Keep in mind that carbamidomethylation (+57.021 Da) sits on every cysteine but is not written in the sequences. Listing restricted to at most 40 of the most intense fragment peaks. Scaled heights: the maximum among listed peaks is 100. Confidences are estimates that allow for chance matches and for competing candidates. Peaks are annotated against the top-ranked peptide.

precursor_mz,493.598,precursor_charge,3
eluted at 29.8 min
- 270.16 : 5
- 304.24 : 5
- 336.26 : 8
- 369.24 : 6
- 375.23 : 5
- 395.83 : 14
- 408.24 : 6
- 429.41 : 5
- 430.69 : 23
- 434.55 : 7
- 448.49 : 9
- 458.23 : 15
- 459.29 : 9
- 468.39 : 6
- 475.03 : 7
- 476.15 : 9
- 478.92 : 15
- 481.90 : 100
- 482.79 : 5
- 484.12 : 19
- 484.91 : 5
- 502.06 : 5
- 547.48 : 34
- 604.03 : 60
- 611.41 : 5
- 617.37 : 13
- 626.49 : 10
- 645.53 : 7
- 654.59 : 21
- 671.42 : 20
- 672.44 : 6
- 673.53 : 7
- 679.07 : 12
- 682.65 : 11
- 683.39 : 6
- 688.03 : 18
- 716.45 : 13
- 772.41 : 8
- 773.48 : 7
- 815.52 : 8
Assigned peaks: [(671.42, "y7"), (336.26, "y7++"), (429.41, "y8++"), (547.48, "y10++"), (604.03, "y11++"), (654.59, "y12++"), (369.24, "b4-NH3"), (395.83, "b7-H2O++"), (672.44, "y7 isotope")]
Hits:
* NGTIVHWPN[+0.9840]GIAAK	0.95
Mods: deamidation on N9 | Elemental formula: C67H103N19O19 | Backbone bonds with an ion: 5 of 13 | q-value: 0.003 | Precursor neutral mass: 1477.772 Da

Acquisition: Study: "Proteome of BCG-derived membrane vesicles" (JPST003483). Material from Mycobacterium tuberculosis variant bovis BCG was analysed. The proteomes of membrane vesicles (extracellular vesicles) from Mycobacterium bovis BCG were compared between two culture conditions: static culture in Sauton's medium, used for vaccine production, and planktonic culture in Mueller-Hinton II broth. Two samples came from each condition. Conditions of this sample: strain: BCG; material: membrane vesicles; extract: SDS-PAGE in-gel tryptic digest. The protease used was trypsin. The mass spectrometer was LTQ Orbitrap Velos Pro. Low-resolution MS/MS; allow 0.5 m/z on fragment masses.